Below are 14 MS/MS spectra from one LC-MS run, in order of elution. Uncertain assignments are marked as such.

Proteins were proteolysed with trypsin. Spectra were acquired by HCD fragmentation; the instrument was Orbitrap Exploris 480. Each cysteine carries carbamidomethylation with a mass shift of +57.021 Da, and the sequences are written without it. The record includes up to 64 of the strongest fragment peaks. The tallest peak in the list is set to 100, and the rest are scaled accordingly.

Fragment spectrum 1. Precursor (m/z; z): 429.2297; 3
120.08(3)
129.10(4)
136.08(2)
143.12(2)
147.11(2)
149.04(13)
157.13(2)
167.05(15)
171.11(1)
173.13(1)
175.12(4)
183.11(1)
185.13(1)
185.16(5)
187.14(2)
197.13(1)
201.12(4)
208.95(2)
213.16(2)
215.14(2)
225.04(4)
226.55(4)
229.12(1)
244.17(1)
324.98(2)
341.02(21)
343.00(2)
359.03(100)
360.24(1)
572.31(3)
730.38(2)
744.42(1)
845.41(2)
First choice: unassigned

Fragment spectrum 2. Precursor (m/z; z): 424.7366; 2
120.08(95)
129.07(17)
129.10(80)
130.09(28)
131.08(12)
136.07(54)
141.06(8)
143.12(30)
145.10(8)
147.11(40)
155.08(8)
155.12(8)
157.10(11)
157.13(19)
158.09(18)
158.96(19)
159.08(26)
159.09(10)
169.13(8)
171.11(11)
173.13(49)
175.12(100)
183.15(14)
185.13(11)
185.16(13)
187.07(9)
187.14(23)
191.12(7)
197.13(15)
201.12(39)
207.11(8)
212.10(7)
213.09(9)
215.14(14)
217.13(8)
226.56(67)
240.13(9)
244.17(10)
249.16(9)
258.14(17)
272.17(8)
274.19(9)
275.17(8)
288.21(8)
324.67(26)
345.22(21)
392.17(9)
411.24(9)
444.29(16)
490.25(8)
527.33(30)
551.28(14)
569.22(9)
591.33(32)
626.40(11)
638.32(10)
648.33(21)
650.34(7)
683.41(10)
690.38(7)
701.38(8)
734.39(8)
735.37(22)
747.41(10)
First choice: no peptide assigned

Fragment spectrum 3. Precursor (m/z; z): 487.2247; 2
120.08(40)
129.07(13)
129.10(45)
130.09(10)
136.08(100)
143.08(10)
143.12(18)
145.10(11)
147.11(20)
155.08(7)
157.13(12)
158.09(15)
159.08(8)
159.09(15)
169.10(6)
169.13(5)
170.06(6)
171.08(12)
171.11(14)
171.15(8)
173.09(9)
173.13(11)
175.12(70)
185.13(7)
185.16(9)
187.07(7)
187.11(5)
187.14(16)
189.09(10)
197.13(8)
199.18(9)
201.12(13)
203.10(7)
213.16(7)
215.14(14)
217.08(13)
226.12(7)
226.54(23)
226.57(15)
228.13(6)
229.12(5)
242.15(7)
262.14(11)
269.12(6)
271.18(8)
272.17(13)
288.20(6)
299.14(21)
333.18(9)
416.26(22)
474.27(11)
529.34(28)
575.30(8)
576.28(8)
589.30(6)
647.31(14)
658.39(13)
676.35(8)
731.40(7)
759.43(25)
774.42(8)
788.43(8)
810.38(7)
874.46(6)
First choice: YYAGWADK
Confidence: 90%
Could also be: nothing close
Fragment ions:
120.08(40) none
129.07(13) none
129.10(45) y1-H2O
130.09(10) y1-NH3
136.08(100) imm Y
143.08(10) none
143.12(18) none
145.10(11) none
147.11(20) y1
155.08(7) none
157.13(12) none
158.09(15) none
159.08(8) none
159.09(15) imm W
169.10(6) none
169.13(5) none
170.06(6) none
171.08(12) none
171.11(14) none
171.15(8) none
173.09(9) none
173.13(11) none
175.12(70) none
185.13(7) none
185.16(9) none
187.07(7) none
187.11(5) none
187.14(16) none
189.09(10) none
197.13(8) none
199.18(9) none
201.12(13) none
203.10(7) none
213.16(7) none
215.14(14) none
217.08(13) none
226.12(7) none
226.54(23) none
226.57(15) none
228.13(6) none
229.12(5) none
242.15(7) none
262.14(11) y2
269.12(6) none
271.18(8) none
272.17(13) none
288.20(6) none
299.14(21) a2
333.18(9) y3
416.26(22) none
474.27(11) none
529.34(28) none
575.30(8) none
576.28(8) y5
589.30(6) none
647.31(14) y6
658.39(13) none
676.35(8) none
731.40(7) none
759.43(25) none
774.42(8) none
788.43(8) none
810.38(7) y7
874.46(6) none

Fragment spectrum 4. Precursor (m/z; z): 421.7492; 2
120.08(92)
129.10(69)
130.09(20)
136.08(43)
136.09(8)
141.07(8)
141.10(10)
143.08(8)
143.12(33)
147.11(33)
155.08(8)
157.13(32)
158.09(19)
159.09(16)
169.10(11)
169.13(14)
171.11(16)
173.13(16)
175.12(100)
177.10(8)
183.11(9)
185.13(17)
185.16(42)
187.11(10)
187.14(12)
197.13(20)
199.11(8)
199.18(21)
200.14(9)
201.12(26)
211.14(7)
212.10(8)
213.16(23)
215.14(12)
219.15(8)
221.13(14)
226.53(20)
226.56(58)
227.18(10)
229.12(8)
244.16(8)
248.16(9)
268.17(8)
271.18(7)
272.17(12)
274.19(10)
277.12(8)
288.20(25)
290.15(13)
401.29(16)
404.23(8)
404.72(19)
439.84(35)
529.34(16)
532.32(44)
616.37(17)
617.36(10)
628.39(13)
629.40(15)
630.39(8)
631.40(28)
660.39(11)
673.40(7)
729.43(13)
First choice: no peptide assigned

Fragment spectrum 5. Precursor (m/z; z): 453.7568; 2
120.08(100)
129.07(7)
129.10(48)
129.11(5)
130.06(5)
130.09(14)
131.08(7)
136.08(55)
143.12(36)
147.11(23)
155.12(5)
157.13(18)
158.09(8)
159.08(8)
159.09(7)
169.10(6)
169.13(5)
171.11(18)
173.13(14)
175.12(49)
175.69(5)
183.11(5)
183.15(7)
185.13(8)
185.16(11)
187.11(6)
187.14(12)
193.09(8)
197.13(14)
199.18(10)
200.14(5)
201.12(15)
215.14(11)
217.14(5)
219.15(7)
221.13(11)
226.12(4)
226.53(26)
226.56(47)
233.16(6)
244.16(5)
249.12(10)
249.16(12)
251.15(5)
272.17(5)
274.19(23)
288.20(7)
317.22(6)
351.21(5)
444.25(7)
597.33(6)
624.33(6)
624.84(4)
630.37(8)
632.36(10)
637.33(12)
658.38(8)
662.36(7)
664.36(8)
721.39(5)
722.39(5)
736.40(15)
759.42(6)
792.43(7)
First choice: unidentified

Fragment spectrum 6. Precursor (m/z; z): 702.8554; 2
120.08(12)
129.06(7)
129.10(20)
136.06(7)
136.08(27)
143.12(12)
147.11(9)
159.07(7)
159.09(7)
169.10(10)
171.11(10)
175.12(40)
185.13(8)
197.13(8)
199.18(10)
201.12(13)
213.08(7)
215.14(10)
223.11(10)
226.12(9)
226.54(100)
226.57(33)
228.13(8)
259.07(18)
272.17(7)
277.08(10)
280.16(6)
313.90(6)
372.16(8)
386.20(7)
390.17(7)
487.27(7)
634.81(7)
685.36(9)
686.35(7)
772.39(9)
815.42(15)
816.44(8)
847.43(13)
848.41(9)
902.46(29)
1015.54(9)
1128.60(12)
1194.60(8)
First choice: EM[+15.9949]LLSSEEPVVR
Confidence: 90%
Could also be: nothing close
Fragment ions:
120.08(12) none
129.06(7) none
129.10(20) none
136.06(7) none
136.08(27) none
143.12(12) none
147.11(9) none
159.07(7) none
159.09(7) none
169.10(10) none
171.11(10) none
175.12(40) y1
185.13(8) none
197.13(8) none
199.18(10) none
201.12(13) none
213.08(7) b2-CH4SO
215.14(10) none
223.11(10) none
226.12(9) none
226.54(100) none
226.57(33) none
228.13(8) none
259.07(18) b2-H2O
272.17(7) none
277.08(10) b2
280.16(6) none
313.90(6) none
372.16(8) b3-H2O
386.20(7) none
390.17(7) b3
487.27(7) none
634.81(7) none
685.36(9) none
686.35(7) none
772.39(9) none
815.42(15) y7
816.44(8) none
847.43(13) none
848.41(9) none
902.46(29) y8
1015.54(9) y9
1128.60(12) y10
1194.60(8) none

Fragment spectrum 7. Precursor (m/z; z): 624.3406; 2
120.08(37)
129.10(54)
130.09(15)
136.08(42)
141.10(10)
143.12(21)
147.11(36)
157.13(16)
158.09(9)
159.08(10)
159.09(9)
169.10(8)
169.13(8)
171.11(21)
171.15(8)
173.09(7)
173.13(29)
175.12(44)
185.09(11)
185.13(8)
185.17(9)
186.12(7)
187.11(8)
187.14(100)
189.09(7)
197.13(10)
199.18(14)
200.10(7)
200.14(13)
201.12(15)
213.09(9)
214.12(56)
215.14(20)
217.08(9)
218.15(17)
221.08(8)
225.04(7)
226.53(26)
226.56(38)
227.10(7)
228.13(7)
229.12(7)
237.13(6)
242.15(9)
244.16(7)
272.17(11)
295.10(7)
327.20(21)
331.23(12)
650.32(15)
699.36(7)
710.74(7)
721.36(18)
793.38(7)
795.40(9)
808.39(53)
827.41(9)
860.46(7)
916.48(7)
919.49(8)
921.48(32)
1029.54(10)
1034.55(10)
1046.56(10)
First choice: VNLISAGPYASR
Confidence: 95%
Could also be: nothing close
Fragment ions:
120.08(37) none
129.10(54) none
130.09(15) none
136.08(42) imm Y
141.10(10) none
143.12(21) none
147.11(36) none
157.13(16) none
158.09(9) y1-NH3
159.08(10) none
159.09(9) none
169.10(8) none
169.13(8) none
171.11(21) none
171.15(8) none
173.09(7) none
173.13(29) none
175.12(44) y1
185.09(11) none
185.13(8) none
185.17(9) none
186.12(7) a2
187.11(8) none
187.14(100) none
189.09(7) none
197.13(10) none
199.18(14) none
200.10(7) none
200.14(13) none
201.12(15) none
213.09(9) none
214.12(56) b2
215.14(20) none
217.08(9) none
218.15(17) none
221.08(8) none
225.04(7) none
226.53(26) none
226.56(38) none
227.10(7) none
228.13(7) none
229.12(7) none
237.13(6) none
242.15(9) none
244.16(7) none
272.17(11) none
295.10(7) none
327.20(21) b3
331.23(12) none
650.32(15) y6
699.36(7) none
710.74(7) none
721.36(18) y7
793.38(7) none
795.40(9) none
808.39(53) y8
827.41(9) none
860.46(7) none
916.48(7) none
919.49(8) none
921.48(32) y9
1029.54(10) none
1034.55(10) y10
1046.56(10) none

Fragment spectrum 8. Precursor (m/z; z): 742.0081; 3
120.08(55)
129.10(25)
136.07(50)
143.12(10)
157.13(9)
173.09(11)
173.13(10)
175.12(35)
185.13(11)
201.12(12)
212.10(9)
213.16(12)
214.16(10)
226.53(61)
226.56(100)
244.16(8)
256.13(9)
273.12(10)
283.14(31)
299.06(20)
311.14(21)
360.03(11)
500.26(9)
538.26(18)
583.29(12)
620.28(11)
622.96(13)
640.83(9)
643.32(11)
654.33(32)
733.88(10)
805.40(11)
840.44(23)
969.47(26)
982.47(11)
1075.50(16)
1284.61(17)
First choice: FYAGCQNVDTVESVAAEHAR
Confidence: 90%
Could also be: nothing close
Fragment ions:
120.08(55) imm F
129.10(25) none
136.07(50) imm Y
143.12(10) none
157.13(9) none
173.09(11) none
173.13(10) none
175.12(35) y1
185.13(11) none
201.12(12) none
212.10(9) none
213.16(12) none
214.16(10) none
226.53(61) none
226.56(100) none
244.16(8) none
256.13(9) none
273.12(10) none
283.14(31) a2
299.06(20) none
311.14(21) b2
360.03(11) none
500.26(9) none
538.26(18) none
583.29(12) y5
620.28(11) none
622.96(13) none
640.83(9) none
643.32(11) none
654.33(32) y6
733.88(10) none
805.40(11) none
840.44(23) y8
969.47(26) y9
982.47(11) none
1075.50(16) none
1284.61(17) y12

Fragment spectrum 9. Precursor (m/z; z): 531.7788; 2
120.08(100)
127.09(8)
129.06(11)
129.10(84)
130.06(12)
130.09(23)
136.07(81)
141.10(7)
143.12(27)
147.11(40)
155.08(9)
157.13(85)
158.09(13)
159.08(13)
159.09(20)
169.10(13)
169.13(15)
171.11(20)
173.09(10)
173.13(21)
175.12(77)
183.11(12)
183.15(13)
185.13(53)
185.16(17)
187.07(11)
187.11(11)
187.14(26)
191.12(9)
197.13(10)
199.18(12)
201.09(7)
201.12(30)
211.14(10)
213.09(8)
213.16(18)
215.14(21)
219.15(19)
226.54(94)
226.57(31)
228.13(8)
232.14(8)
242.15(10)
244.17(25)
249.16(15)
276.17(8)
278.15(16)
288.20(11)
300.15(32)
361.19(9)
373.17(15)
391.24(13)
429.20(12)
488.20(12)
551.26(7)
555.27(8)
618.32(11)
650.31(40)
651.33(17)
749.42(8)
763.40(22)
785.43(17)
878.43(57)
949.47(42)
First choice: IADIGSDLMK
Confidence: 95%
Could also be: nothing close
Fragment ions:
120.08(100) none
127.09(8) none
129.06(11) none
129.10(84) y1-H2O
130.06(12) none
130.09(23) y1-NH3
136.07(81) none
141.10(7) none
143.12(27) none
147.11(40) y1
155.08(9) none
157.13(85) a2
158.09(13) none
159.08(13) none
159.09(20) none
169.10(13) none
169.13(15) none
171.11(20) none
173.09(10) none
173.13(21) none
175.12(77) none
183.11(12) none
183.15(13) none
185.13(53) b2
185.16(17) none
187.07(11) none
187.11(11) none
187.14(26) none
191.12(9) none
197.13(10) none
199.18(12) none
201.09(7) none
201.12(30) none
211.14(10) none
213.09(8) none
213.16(18) none
215.14(21) none
219.15(19) none
226.54(94) none
226.57(31) none
228.13(8) none
232.14(8) none
242.15(10) none
244.17(25) none
249.16(15) none
276.17(8) none
278.15(16) y2
288.20(11) none
300.15(32) b3
361.19(9) none
373.17(15) int DIGS
391.24(13) y3
429.20(12) none
488.20(12) none
551.26(7) none
555.27(8) none
618.32(11) none
650.31(40) y6
651.33(17) none
749.42(8) none
763.40(22) y7
785.43(17) none
878.43(57) y8
949.47(42) y9

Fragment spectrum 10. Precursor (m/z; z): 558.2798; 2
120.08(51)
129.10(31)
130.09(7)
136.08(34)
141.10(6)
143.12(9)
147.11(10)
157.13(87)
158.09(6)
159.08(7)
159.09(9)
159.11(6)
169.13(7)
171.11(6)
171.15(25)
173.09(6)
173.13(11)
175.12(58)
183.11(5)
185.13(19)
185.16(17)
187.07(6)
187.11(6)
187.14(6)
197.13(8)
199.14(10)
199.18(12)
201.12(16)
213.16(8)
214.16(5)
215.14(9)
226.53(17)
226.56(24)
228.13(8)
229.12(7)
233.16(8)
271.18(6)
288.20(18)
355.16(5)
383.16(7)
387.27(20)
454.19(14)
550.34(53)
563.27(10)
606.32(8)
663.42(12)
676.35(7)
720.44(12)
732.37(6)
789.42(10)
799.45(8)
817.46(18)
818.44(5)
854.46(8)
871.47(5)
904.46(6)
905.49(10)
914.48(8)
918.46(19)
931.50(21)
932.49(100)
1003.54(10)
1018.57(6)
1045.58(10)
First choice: NPDLLADMAR
Confidence: 80%
Could also be: something else - 20%
Fragment ions:
120.08(51) none
129.10(31) none
130.09(7) none
136.08(34) none
141.10(6) none
143.12(9) none
147.11(10) none
157.13(87) none
158.09(6) y1-NH3
159.08(7) none
159.09(9) none
159.11(6) none
169.13(7) none
171.11(6) none
171.15(25) none
173.09(6) none
173.13(11) none
175.12(58) y1
183.11(5) none
185.13(19) none
185.16(17) none
187.07(6) none
187.11(6) none
187.14(6) none
197.13(8) none
199.14(10) none
199.18(12) none
201.12(16) none
213.16(8) none
214.16(5) none
215.14(9) none
226.53(17) none
226.56(24) none
228.13(8) none
229.12(7) none
233.16(8) none
271.18(6) none
288.20(18) none
355.16(5) none
383.16(7) none
387.27(20) none
454.19(14) none
550.34(53) none
563.27(10) y5
606.32(8) b6-H2O
663.42(12) none
676.35(7) y6
720.44(12) none
732.37(6) none
789.42(10) y7
799.45(8) none
817.46(18) none
818.44(5) none
854.46(8) none
871.47(5) none
904.46(6) y8
905.49(10) none
914.48(8) none
918.46(19) none
931.50(21) none
932.49(100) none
1003.54(10) none
1018.57(6) none
1045.58(10) none

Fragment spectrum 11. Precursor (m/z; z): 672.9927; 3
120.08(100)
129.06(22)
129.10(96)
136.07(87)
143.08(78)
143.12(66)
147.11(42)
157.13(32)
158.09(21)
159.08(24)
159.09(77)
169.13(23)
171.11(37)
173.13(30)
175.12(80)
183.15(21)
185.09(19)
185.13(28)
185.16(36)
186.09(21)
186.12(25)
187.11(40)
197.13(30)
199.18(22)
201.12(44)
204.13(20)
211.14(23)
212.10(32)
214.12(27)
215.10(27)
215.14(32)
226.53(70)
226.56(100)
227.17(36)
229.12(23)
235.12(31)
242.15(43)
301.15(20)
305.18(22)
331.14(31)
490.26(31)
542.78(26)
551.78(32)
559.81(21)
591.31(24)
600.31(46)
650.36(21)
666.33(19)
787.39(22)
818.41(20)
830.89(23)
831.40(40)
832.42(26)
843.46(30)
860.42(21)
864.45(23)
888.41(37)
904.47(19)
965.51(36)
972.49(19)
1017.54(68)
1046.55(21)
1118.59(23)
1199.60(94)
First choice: AAVDSGWMPHTFQVGQTGK
Confidence: 99%
Could also be: nothing close
Fragment ions:
120.08(100) imm F
129.06(22) none
129.10(96) y1-H2O
136.07(87) none
143.08(78) b2
143.12(66) none
147.11(42) y1
157.13(32) none
158.09(21) none
159.08(24) none
159.09(77) imm W
169.13(23) none
171.11(37) none
173.13(30) none
175.12(80) none
183.15(21) none
185.09(19) none
185.13(28) none
185.16(36) none
186.09(21) none
186.12(25) y2-H2O
187.11(40) y2-NH3
197.13(30) none
199.18(22) none
201.12(44) none
204.13(20) y2
211.14(23) none
212.10(32) none
214.12(27) none
215.10(27) none
215.14(32) none
226.53(70) none
226.56(100) none
227.17(36) none
229.12(23) none
235.12(31) none
242.15(43) b3
301.15(20) none
305.18(22) y3
331.14(31) int SGW
490.26(31) y5
542.78(26) y10-H2O(2+)
551.78(32) y10(2+)
559.81(21) none
591.31(24) y11-H2O(2+)
600.31(46) y11(2+)
650.36(21) none
666.33(19) none
787.39(22) y14(2+)
818.41(20) none
830.89(23) y15(2+)
831.40(40) y15(2+) 13C
832.42(26) none
843.46(30) none
860.42(21) none
864.45(23) y8
888.41(37) y16(2+)
904.47(19) none
965.51(36) y9
972.49(19) none
1017.54(68) none
1046.55(21) none
1118.59(23) none
1199.60(94) y11

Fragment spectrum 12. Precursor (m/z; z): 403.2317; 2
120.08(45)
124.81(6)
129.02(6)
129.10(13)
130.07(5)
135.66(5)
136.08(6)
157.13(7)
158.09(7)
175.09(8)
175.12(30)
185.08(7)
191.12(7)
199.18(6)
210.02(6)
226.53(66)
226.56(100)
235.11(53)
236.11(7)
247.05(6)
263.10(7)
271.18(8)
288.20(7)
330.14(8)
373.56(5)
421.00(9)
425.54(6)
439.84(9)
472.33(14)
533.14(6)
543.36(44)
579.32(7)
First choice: no peptide assigned

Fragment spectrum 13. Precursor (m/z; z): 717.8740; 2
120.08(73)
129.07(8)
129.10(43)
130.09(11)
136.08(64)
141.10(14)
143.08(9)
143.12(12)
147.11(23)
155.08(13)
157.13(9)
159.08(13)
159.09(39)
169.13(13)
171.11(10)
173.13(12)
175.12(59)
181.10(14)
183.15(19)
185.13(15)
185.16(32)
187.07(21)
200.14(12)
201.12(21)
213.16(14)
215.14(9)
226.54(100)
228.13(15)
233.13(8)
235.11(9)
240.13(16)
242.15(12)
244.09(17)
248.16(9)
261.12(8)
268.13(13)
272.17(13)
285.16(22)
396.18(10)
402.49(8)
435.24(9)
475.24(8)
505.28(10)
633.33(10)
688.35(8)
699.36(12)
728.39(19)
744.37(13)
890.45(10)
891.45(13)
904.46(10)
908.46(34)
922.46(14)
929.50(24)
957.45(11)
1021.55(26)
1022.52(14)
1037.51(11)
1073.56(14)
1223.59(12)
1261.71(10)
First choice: EGVQIFQQAWTK
Confidence: 95%
Could also be: nothing close
Fragment ions:
120.08(73) imm F
129.07(8) none
129.10(43) y1-H2O
130.09(11) y1-NH3
136.08(64) none
141.10(14) none
143.08(9) none
143.12(12) none
147.11(23) y1
155.08(13) none
157.13(9) none
159.08(13) a2
159.09(39) imm W
169.13(13) none
171.11(10) none
173.13(12) none
175.12(59) none
181.10(14) none
183.15(19) none
185.13(15) none
185.16(32) none
187.07(21) b2
200.14(12) none
201.12(21) none
213.16(14) none
215.14(9) none
226.54(100) none
228.13(15) none
233.13(8) none
235.11(9) none
240.13(16) none
242.15(12) none
244.09(17) none
248.16(9) y2
261.12(8) none
268.13(13) b3-H2O
272.17(13) none
285.16(22) int GVQ
396.18(10) b4-H2O
402.49(8) none
435.24(9) none
475.24(8) none
505.28(10) y4
633.33(10) y5
688.35(8) none
699.36(12) none
728.39(19) none
744.37(13) none
890.45(10) y7-H2O
891.45(13) none
904.46(10) none
908.46(34) y7
922.46(14) none
929.50(24) none
957.45(11) none
1021.55(26) y8
1022.52(14) none
1037.51(11) none
1073.56(14) none
1223.59(12) none
1261.71(10) none

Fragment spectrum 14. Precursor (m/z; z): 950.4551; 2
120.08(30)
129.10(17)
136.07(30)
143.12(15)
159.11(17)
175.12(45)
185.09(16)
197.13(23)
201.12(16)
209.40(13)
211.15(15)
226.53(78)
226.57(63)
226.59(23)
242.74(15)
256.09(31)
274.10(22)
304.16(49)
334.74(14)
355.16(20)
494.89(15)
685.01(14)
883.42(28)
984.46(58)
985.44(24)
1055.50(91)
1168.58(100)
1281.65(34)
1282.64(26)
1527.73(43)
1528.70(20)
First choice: DGTVDMILATYSITDER
Confidence: 99%
Could also be: nothing close
Fragment ions:
120.08(30) none
129.10(17) none
136.07(30) imm Y
143.12(15) none
159.11(17) none
175.12(45) y1
185.09(16) none
197.13(23) none
201.12(16) int TV
209.40(13) none
211.15(15) none
226.53(78) none
226.57(63) none
226.59(23) none
242.74(15) none
256.09(31) b3-H2O
274.10(22) b3
304.16(49) y2
334.74(14) none
355.16(20) b4-H2O
494.89(15) none
685.01(14) none
883.42(28) y7
984.46(58) y8
985.44(24) none
1055.50(91) y9
1168.58(100) y10
1281.65(34) y11
1282.64(26) none
1527.73(43) y13
1528.70(20) none